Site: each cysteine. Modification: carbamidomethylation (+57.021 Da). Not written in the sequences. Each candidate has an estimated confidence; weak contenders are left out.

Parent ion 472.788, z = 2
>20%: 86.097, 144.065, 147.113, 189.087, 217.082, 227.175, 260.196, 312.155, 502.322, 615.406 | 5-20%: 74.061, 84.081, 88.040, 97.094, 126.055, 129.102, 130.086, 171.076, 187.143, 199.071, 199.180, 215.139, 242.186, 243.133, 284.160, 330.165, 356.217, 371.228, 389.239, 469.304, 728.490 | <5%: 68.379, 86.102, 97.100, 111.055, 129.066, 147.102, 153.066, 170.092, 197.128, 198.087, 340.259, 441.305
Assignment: DTLLLELK (fairly confident)
PTMs: none
Molecular formula: C43H77N9O14
Cleavages seen: 6 of 7
Residues the ladder does not order: D1-T2
Explained peaks: 74.06 imm(T); 84.08 imm(K-NH3); 86.10 imm(L/I); 88.04 a1; 129.10 y1-H2O; 130.09 y1-NH3; 147.11 y1; 187.14 internal TL-CO; 189.09 a2; 197.13 internal TL-H2O; 199.07 b2-H2O; 199.18 internal LL-CO; 215.14 internal TL; 217.08 b2; 227.18 internal LL; 242.19 y2-H2O; 243.13 internal LE; 260.20 y2; 312.16 b3-H2O; 330.17 b3; 340.26 internal LLL; 356.22 internal LLE; 371.23 y3-H2O; 389.24 y3; 441.31 internal TLLL; 469.30 internal LLLE; 502.32 y4; 615.41 y5; 728.49 y6

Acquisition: Proteomic analysis of residues from an archaeological Ptolemaic Egyptian vase, to identify the ingredients of a ritual drink, alongside ancient DNA, metabolomics and synchrotron analyses. A single pulverized vase sample was processed by two preparations: direct peptide extraction and SDS protein digestion. Recorded for this sample: material: archaeological vase residue (pulverized pottery); extract: SDS digest with trypsin (S-Trap). The peptides result from digestion with trypsin. MS instrument: Q Exactive Plus | fragmentation: HCD.